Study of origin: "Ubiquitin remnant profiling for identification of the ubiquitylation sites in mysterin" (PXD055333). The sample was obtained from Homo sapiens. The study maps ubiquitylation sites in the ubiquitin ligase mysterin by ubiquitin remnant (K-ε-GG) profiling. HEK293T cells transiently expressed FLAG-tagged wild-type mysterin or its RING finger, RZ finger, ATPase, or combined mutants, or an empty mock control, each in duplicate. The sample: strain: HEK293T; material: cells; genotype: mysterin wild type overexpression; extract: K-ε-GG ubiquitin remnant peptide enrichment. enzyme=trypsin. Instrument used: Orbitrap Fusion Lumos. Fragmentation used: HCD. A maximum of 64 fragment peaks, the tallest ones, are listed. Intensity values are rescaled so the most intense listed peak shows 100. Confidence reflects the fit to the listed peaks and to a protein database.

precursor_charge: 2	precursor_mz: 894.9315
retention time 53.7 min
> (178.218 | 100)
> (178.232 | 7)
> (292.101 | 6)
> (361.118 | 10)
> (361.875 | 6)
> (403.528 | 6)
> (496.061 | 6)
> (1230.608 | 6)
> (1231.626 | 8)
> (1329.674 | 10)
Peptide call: C[Carbamidomethyl]EAVVAELK[GG]QEDQR
Confidence: 60%
Measured neutral mass: 1787.848 Da
Peak annotations: 361.118 b3, 1230.608 y9, 1329.674 y10